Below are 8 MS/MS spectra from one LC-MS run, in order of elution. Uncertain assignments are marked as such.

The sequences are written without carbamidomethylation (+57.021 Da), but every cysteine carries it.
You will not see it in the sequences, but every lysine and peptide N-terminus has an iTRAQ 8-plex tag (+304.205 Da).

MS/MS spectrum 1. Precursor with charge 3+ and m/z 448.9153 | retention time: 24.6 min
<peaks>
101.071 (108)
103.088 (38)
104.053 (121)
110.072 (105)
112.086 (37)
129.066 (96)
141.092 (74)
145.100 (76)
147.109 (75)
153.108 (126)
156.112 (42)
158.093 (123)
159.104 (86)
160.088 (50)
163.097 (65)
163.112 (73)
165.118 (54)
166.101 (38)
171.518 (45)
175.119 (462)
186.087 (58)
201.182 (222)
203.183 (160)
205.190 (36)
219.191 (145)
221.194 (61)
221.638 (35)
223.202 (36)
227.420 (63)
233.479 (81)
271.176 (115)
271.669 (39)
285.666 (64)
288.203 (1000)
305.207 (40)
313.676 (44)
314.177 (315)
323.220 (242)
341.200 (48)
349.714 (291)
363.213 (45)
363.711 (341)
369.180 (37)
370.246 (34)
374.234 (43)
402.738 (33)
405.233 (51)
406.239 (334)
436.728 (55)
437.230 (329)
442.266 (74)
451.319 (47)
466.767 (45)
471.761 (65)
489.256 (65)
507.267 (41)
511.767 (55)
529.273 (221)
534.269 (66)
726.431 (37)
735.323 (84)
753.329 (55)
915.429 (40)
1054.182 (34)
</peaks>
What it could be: none found
Measured neutral mass: 1343.724 Da

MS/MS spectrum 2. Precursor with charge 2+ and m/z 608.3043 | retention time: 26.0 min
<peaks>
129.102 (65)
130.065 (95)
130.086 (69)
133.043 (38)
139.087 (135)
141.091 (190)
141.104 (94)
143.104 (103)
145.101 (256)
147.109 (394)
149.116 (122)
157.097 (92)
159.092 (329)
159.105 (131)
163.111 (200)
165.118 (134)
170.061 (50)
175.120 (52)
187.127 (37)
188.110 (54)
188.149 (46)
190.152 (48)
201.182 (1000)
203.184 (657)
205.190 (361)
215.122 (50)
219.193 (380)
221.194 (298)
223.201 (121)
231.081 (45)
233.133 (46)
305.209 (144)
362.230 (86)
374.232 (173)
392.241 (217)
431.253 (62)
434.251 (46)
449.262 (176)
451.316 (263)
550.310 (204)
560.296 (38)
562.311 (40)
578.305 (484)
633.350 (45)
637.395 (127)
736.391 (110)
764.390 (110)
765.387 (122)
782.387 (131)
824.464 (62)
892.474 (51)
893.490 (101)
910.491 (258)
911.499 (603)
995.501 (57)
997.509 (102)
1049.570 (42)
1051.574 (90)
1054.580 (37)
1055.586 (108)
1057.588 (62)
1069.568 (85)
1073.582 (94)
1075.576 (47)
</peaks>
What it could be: unassigned
Measured neutral mass: 1214.594 Da

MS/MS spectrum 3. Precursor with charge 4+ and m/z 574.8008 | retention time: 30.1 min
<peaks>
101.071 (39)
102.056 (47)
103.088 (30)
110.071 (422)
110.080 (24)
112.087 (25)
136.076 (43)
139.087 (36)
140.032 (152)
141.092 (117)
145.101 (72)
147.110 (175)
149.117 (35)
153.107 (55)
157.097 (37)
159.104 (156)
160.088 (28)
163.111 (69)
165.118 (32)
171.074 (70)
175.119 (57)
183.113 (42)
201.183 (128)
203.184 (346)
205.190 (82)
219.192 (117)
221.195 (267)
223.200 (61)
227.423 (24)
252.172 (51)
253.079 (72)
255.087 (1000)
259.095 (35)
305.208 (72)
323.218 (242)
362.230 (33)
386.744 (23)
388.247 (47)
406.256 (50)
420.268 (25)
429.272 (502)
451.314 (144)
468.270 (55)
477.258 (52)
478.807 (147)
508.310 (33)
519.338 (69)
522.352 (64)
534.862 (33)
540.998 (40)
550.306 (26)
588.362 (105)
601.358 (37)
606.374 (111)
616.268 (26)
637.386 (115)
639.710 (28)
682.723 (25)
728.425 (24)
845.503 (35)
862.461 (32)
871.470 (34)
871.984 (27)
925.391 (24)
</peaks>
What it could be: not identified
Measured neutral mass: 2295.174 Da

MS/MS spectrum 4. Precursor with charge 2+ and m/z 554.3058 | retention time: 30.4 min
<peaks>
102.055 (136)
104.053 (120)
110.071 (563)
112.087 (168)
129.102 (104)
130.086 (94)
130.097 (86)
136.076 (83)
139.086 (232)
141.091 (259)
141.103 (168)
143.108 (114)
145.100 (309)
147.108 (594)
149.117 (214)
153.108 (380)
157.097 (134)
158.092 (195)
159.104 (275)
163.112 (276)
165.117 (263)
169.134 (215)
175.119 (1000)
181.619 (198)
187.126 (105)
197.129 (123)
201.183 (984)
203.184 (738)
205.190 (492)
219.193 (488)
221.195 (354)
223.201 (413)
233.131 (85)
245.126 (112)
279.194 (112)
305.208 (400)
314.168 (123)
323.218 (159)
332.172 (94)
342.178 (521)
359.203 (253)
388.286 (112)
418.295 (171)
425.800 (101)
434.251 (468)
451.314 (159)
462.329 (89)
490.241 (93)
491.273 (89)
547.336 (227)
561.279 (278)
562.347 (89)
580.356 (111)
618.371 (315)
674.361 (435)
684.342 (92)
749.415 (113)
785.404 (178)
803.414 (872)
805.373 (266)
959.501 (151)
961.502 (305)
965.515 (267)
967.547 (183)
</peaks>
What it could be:
1. EIAMPSR, probability 0.80
2. another sequence or form, probability 0.20
Measured neutral mass: 1106.597 Da
Ions assigned:
- imm. E, 102.055
- imm. M, 104.053
- imm. R-17, 112.087
- y1-17, 158.092
- y1, 175.119
- y2-17, 245.126
- tag ion, 305.208
- y3-17, 342.178
- y3, 359.203
- b1, 434.251
- y4, 490.241
- b2, 547.336
- y5, 561.279
- b3, 618.371
- y6, 674.361
- b4, 749.415

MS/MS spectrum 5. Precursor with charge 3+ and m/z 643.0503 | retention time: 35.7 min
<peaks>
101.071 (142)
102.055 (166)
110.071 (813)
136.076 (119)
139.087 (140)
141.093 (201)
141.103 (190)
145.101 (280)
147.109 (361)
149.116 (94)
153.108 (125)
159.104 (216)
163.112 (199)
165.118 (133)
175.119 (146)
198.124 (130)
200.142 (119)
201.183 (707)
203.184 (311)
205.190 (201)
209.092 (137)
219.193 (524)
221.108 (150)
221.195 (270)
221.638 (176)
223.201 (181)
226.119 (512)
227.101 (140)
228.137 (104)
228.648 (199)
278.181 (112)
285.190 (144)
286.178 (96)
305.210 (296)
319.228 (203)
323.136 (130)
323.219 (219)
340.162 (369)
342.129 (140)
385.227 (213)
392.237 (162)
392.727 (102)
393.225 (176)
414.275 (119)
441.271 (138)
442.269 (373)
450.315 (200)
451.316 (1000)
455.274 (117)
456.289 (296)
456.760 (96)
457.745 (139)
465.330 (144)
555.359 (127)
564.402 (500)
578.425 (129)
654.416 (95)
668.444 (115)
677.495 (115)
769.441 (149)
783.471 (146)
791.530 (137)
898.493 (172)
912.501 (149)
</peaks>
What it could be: none found
Measured neutral mass: 1926.129 Da

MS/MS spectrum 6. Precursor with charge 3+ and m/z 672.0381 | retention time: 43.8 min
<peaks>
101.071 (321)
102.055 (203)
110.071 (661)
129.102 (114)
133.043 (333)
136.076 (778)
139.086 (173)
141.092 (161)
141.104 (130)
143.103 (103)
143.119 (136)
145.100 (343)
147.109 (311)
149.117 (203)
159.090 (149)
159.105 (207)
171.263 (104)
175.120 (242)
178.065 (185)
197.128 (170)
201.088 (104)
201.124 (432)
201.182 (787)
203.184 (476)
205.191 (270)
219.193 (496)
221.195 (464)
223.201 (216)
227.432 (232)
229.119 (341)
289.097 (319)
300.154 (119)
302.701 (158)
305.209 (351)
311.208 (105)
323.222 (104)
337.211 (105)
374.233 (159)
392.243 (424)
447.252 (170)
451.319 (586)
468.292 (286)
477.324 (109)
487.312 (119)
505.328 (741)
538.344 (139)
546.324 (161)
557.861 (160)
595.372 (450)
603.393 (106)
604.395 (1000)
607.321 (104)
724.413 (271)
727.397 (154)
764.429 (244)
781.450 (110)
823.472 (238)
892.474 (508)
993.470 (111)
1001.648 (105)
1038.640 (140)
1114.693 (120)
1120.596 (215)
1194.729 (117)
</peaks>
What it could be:
1. SIVCQIDAVEGSK, probability 0.99
Measured neutral mass: 2013.092 Da
Ions assigned:
- imm. Q, 101.071
- imm. E, 102.055
- imm. C(cam), 133.043
- int. IDA, 300.154
- b1, 392.243
- y1, 451.319
- b2-18, 487.312
- b2, 505.328
- y2, 538.344
- y3, 595.372
- b3, 604.395
- y4, 724.413
- b4, 764.429
- y5, 823.472
- b5, 892.474
- b7, 1120.596

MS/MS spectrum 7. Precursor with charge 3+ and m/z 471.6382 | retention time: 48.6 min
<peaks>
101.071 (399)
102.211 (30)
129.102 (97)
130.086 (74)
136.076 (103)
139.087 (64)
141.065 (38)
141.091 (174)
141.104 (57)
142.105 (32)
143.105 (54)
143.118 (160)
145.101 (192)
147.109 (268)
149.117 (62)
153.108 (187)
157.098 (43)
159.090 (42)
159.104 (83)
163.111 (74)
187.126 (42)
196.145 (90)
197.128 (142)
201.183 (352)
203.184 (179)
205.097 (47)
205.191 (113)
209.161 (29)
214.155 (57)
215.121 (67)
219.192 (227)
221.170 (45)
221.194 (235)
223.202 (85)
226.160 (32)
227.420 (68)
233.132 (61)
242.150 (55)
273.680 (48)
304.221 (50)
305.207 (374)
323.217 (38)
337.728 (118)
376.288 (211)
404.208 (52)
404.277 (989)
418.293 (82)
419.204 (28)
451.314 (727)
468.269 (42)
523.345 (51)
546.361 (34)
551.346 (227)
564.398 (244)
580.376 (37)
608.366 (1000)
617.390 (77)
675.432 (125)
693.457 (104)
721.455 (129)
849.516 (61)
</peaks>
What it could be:
1. VFGIQLK, probability 0.85
2. another sequence or form, probability 0.15
Measured neutral mass: 1411.893 Da
Ions assigned:
- imm. Q, 101.071
- int. FG, 205.097
- int. IQ-28, 214.155
- y1^2+, 226.160
- int. IQ, 242.150
- a1, 376.288
- b1, 404.277
- y1, 451.314
- a2, 523.345
- b2, 551.346
- y2, 564.398
- a3, 580.376
- b3, 608.366
- y3-17, 675.432
- a4, 693.457
- b4, 721.455
- b5, 849.516

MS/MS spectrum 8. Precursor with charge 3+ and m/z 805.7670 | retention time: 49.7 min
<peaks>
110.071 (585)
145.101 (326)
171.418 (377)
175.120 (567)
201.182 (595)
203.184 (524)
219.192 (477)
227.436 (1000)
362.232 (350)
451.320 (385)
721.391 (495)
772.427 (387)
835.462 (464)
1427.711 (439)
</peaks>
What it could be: unidentified
Measured neutral mass: 2414.279 Da

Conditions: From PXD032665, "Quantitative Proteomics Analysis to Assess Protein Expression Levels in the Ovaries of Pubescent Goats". Source species: Capra hircus. Experimental condition: strain: Anhui white goat; material: ovary; itraq mix: prepubertal and pubertal ovaries. Proteolysis was carried out with trypsin. Spectra were acquired on Q Exactive HF.